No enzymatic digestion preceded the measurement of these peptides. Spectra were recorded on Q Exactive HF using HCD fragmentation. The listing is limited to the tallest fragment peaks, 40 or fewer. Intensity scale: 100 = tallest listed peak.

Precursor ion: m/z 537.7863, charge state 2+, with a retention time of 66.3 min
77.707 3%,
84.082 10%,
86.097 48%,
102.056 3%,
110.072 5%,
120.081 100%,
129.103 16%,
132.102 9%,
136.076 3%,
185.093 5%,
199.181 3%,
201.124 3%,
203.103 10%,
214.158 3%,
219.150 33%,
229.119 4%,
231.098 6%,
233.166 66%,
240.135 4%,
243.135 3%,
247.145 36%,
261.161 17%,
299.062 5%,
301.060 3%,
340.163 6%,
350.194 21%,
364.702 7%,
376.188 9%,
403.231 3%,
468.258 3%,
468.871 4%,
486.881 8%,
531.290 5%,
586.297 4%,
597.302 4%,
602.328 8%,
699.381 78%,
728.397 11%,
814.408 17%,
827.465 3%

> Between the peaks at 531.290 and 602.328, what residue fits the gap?
Taking the difference yields 71.038, in agreement with alanine (A), residue mass 71.037.

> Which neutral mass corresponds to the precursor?
Multiplying (m/z − 1.00728) by 2 gives a neutral mass of 1073.558 Da.

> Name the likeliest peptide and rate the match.
FLDPAQRDL, probability 0.99

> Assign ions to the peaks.
* 120.081 = Imm-F
* 699.381 = y6
* 233.166 = a2
* 86.097 = Imm-L/I
* 350.194 = y6^2+
* 814.408 = y7
* 261.161 = b2
* 376.188 = b3
* 132.102 = y1
* 602.328 = y5
* 531.290 = y4
* 229.119 = y2-H2O
* 403.231 = y3